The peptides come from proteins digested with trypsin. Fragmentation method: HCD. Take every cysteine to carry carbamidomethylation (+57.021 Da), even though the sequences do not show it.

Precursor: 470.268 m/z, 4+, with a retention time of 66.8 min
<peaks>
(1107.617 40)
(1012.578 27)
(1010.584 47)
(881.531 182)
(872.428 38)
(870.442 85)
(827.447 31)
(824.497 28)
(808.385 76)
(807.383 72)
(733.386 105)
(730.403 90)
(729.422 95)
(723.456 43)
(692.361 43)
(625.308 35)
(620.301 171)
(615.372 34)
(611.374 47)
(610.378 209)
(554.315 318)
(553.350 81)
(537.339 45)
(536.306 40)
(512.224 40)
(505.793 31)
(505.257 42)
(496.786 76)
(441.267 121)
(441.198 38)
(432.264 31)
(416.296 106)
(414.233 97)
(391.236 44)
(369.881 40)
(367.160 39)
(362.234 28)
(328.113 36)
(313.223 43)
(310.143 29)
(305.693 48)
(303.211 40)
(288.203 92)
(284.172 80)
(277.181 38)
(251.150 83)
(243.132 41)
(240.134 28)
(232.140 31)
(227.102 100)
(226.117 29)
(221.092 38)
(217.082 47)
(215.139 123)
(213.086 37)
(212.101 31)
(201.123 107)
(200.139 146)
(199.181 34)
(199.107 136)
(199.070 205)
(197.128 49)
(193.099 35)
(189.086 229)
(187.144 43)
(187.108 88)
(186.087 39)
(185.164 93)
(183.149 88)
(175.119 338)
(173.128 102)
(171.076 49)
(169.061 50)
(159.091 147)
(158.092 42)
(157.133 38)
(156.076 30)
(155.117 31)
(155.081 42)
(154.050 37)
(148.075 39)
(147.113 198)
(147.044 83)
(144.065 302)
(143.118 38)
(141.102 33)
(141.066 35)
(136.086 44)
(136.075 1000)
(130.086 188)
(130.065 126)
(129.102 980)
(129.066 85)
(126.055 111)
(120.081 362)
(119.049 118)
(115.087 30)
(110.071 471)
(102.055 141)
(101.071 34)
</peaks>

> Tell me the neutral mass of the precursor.
The neutral mass is 1877.043 Da, from (m/z − 1.00728) × 4.

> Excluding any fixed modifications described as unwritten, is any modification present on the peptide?
Nope.

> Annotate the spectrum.
immonium E at 102.055, immonium H at 110.071, y1-NH3 at 158.092, y1 at 175.119, a2 at 189.086, b2-H2O at 199.070, y3-NH3^2 at 200.139, b2 at 217.082, y4^2 at 277.181, y2 at 303.211, y5^2 at 305.693, LAK internal at 313.223, b3-H2O at 328.113, y6^2 at 362.234, y10^3 at 369.881, y3 at 416.296, y8-H2O^2 at 432.264, b4-H2O at 441.198, y8^2 at 441.267, y9-H2O^2 at 496.786, y9^2 at 505.793, y4 at 553.350, y10^2 at 554.315, y5 at 610.378, y6 at 723.456, y7 at 824.497, y8 at 881.531, y9 at 1010.584, y10 at 1107.617

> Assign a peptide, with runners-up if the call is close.
DTELAKLPEGTLGHIKR (99%)